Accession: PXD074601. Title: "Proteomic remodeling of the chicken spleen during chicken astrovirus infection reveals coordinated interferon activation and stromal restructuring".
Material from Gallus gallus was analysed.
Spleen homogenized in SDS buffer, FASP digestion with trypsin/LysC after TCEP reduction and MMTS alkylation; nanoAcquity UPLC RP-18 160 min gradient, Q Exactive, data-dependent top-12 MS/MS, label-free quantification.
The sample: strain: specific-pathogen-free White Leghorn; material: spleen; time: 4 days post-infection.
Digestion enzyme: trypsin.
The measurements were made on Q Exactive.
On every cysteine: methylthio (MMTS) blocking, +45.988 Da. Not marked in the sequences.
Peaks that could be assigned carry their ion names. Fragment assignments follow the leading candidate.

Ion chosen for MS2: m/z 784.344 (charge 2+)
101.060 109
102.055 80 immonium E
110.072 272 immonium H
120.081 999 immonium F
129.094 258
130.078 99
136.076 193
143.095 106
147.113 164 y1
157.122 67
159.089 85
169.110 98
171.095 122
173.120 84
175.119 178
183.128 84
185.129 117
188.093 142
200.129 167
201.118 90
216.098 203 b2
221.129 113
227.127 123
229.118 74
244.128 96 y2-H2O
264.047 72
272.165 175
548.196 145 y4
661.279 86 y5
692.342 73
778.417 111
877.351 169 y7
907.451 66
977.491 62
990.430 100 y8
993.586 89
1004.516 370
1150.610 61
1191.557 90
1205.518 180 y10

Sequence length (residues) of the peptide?
It contains 13 residues.

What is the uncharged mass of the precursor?
It comes to 1566.673 Da, via (m/z − 1.00728) × 2.

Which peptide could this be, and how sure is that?
NTFSQLSELHCDK (firm)

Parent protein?
Hemoglobin subunit beta (HBB, P02112), residues 84 to 96 (not unique: other genes encoding it, 1).